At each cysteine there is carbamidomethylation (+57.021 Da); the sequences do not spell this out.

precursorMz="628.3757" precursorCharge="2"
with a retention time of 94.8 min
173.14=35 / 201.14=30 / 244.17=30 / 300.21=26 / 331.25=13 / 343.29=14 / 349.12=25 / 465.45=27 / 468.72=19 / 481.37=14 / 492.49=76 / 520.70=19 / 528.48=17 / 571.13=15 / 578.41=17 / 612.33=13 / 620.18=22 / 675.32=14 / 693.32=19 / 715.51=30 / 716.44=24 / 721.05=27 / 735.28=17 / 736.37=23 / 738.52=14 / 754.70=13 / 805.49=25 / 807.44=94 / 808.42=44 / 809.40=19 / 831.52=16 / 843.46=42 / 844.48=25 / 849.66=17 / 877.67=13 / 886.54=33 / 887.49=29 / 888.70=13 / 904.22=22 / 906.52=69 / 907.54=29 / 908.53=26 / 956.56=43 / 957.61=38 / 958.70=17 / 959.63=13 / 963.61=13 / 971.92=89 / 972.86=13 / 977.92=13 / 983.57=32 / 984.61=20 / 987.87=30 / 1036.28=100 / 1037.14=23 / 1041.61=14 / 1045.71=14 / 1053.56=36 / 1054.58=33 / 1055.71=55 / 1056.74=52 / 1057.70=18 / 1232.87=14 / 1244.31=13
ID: TVVLQAMGLVPK, 0.70 / another sequence or form, 0.30
Interpreted peaks:
173.14 a2
201.14 b2
244.17 y2
300.21 b3
343.29 y3
528.48 y10++
612.33 b6
715.51 y7
843.46 y8
844.48 y8 iso1
956.56 y9
1055.71 y10

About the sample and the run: The sample derives from Homo sapiens. Conditions of this sample: strain: HEK293 Flp-In T-REx; material: centrosome-nucleus complexes; extract: streptavidin pull-down (BioID). The protein sample was treated with trypsin for digestion. Instrument = Orbitrap Fusion; fragmentation = CID. The fragment scans are low resolution (about ±0.5 m/z).